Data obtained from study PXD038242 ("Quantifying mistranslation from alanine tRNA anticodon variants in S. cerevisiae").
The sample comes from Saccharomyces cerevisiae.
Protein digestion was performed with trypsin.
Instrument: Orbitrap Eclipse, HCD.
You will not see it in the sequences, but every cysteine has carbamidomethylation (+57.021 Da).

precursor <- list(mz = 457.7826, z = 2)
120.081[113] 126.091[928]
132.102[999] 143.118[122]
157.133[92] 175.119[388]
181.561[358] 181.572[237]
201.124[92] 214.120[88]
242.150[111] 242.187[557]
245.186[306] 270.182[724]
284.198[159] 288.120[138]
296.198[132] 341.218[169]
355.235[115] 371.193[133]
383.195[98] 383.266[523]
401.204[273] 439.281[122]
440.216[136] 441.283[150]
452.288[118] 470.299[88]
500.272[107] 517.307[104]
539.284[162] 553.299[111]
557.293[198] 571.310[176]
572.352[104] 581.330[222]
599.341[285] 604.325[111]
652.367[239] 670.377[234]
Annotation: 132.102 -> y1, 245.186 -> y2, 270.182 -> b2, 383.266 -> b3, 470.299 -> b4, 599.341 -> b5, 670.377 -> b6, 452.288 -> b4-H2O, 581.330 -> b5-H2O, 652.367 -> b6-H2O, 143.118 -> a1, 242.187 -> a2, 201.124 -> int. LS, 288.120 -> int. SEA, 401.204 -> int. LSEA, 126.091 -> immonium K(ac)-NH3
Peptide call: K[+42.0106]VLSEALL - 98%
Mods: acetylation on K1 | Calculated monoisotopic mass: 913.5484 Da | Intensity explained: 61% | Protein: Importin subunit beta-5 (KAP114, P53067) | Location: 997-1004 | Organism: Saccharomyces cerevisiae | Observed mass: 913.551 Da | Order not fixed by the main ion series: K1-V2